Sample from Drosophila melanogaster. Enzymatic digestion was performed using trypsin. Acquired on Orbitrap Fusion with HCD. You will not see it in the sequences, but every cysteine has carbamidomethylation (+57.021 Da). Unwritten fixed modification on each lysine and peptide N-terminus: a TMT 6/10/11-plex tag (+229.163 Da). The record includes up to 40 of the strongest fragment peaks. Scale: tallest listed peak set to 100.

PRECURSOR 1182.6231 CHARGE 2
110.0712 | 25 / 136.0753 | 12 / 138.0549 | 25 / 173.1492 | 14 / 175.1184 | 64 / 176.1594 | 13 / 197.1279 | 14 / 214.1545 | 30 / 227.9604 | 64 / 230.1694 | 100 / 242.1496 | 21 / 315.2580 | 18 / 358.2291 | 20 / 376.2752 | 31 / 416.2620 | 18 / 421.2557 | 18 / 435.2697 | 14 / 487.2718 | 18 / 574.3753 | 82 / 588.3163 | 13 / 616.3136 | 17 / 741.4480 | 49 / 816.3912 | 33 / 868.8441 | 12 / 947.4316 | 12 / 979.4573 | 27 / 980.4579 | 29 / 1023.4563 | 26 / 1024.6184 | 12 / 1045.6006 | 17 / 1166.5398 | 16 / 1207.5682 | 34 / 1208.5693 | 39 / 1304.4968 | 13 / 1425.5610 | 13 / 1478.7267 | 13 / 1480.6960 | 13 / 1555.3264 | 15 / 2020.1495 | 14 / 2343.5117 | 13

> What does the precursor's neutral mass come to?
2363.232 Da, which is the difference m/z − 1.00728 multiplied by 2.

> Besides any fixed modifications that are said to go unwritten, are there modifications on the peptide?
No reportable modification.

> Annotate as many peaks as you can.
136.0753 -> imm Y | 230.1694 -> tag ion | 358.2291 -> b1 | 376.2752 -> y1 | 487.2718 -> b2 | 574.3753 -> y3 | 588.3163 -> a3 | 616.3136 -> b3 | 816.3912 -> b5 | 979.4573 -> b6 | 980.4579 -> b6 M+1 | 1207.5682 -> b8 | 1208.5693 -> b8 M+1

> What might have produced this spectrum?
1) QEEAEYIDLPMELPTK: very high